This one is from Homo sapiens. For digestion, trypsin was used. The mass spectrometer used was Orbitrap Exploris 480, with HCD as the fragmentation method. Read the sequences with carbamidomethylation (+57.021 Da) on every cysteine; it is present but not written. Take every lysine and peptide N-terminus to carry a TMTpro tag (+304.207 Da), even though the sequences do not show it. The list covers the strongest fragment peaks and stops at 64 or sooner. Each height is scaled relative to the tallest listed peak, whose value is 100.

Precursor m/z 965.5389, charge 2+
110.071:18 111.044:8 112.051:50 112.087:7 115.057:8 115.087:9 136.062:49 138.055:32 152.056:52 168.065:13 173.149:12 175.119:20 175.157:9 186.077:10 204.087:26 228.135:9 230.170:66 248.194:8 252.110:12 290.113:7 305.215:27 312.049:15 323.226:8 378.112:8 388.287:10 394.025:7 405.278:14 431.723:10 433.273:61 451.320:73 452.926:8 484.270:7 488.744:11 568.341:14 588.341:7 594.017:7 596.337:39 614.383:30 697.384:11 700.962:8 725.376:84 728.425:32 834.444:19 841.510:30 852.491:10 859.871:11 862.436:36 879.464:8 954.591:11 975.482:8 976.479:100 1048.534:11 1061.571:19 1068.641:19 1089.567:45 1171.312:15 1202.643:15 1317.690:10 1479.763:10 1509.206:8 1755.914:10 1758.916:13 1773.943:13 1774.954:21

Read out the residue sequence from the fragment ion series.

Converting the precursor at m/z 965.5389 (2+) to neutral mass gives 1929.063 Da.

y ions read from the C-terminal end; the starting point is water plus a proton (19.018):
y1 451.320: +432.302 = K(+304.21)
y2 614.383: +163.063 = Y
y3 728.425: +114.042 = N
y4 841.510: +113.085 = L/I
y5 954.591: +113.081 = L/I
y6 1068.641: +114.050 = N
From the last y ion up to MH+: 861.43 = an unassigned stretch

For the b series, read from the N-terminus and start from a proton (1.007):
b1 433.273: +432.266 = Q with the terminal +304.21
b2 596.337: +163.064 = Y
b3 725.376: +129.039 = E
b4 862.436: +137.060 = H
b5 976.479: +114.043 = N
b6 1089.567: +113.088 = L/I
b7 1202.643: +113.076 = L/I
b9 1479.763: +277.120 = possibly N + Y (order not shown)
Delta mass, final b ion to full peptide (MH+ minus water): 432.30 = K(+304.21)

Peptide match QYEHNIINYK; calc. mass 1929.061 Da. These steps cannot tell L from I.

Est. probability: 0.99
Peak assignments:
mz,ion
451.320,y1 +K
614.383,y2 +Y
728.425,y3 +N
841.510,y4 +I
954.591,y5 +I
1068.641,y6 +N
433.273,b1 +Q
596.337,b2 +Y
725.376,b3 +E
862.436,b4 +H
976.479,b5 +N
488.744,b5++
1089.567,b6 +I
1202.643,b7 +I
1479.763,b9 +NY
405.278,a1
568.341,a2
697.384,a3
834.444,a4
1061.571,a6
228.135,internal NI
252.110,internal HN
110.071,immonium H
305.215,whole tag